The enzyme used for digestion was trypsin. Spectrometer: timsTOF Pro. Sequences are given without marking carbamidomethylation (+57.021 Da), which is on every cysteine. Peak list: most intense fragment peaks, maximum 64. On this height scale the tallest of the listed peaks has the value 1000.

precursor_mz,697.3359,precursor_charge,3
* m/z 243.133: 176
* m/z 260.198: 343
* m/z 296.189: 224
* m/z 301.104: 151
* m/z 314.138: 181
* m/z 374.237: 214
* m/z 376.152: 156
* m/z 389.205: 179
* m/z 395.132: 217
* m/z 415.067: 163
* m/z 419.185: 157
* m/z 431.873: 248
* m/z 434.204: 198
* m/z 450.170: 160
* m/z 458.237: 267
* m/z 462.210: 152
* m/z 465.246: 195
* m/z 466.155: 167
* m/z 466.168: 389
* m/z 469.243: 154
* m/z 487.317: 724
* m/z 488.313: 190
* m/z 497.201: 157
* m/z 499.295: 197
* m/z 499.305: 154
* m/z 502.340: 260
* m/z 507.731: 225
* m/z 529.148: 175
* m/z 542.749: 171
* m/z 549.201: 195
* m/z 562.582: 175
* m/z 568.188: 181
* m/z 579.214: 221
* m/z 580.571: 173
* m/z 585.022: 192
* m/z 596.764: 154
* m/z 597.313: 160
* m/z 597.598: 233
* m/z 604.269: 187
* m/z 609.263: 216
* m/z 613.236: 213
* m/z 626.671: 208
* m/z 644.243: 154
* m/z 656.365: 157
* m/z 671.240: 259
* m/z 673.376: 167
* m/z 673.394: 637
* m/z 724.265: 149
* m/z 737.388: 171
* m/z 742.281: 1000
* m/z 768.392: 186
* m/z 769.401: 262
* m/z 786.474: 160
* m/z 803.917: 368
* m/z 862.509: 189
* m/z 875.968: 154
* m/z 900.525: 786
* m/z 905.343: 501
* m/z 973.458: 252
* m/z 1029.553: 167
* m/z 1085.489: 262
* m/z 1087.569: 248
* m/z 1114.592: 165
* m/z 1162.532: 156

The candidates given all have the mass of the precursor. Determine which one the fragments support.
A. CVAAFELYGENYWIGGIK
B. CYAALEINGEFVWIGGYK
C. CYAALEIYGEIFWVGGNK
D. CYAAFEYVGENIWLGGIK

D, that is, CYAAFEYVGENIWLGGIK.

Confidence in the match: secure, 99%
Explained peaks: 260.198 -> y2, 374.237 -> y4, 395.132 -> b3, 419.185 -> internal AAFE, 466.168 -> b4, 487.317 -> y5, 613.236 -> b5, 656.365 -> y6-NH3, 673.394 -> y6, 724.265 -> b6-H2O, 742.281 -> b6, 786.474 -> y7, 803.917 -> y14-H2O++, 900.525 -> y8, 905.343 -> b7, 1029.553 -> y9